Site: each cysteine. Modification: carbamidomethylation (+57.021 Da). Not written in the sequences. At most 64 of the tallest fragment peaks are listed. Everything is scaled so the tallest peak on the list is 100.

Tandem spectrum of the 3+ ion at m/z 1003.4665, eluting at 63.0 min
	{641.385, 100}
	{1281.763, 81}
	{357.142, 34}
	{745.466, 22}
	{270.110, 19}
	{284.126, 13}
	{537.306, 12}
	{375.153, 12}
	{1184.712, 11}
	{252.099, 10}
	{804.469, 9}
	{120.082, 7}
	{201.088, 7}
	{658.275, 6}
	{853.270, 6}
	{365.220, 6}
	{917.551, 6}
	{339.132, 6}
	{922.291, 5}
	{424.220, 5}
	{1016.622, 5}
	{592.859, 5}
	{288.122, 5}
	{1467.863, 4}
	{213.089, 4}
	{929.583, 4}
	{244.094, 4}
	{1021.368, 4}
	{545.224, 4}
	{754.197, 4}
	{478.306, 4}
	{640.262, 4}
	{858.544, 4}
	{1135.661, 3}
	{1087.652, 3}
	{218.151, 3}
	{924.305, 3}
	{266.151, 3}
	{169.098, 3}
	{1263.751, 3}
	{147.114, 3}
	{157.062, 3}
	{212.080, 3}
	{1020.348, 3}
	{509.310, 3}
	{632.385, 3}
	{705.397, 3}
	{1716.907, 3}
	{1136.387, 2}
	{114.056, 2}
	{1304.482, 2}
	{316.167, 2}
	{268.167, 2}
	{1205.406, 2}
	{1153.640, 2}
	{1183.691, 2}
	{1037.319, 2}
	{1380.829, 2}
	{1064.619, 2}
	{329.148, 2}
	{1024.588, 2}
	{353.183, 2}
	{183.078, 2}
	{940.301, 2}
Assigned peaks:
641.385: y13++
1281.763: y13
745.466: y7
537.306: internal PPASAI
1184.712: y12
120.082: immonium F
365.220: y3
424.220: internal PPASA
1016.622: y10
592.859: y12++
1467.863: y15
213.089: internal PD
929.583: y9
478.306: y4
858.544: y8
1087.652: y11
218.151: y2
266.151: internal PPA
169.098: internal PA
1263.751: y13-H2O
147.114: y1
1020.348: b9
632.385: y13-H2O++
268.167: internal PAV
1380.829: y14
353.183: internal PPAS
Proposed sequence: (+42.01)-SSPDSPCSCDCFVSVPPASAIPAVIFAK
Reliability: high
Formula: C131H202N32O43S3; Calculated monoisotopic mass: 3007.3766 Da; Protein: Secernin-2 (SCRN2, Q96FV2); Protein positions: 4-31; Taxon: Homo sapiens; Residues the ladder does not order: S1-C9, D10-V13, P22-V24

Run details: Source organism: Homo sapiens. Fragmentation: HCD.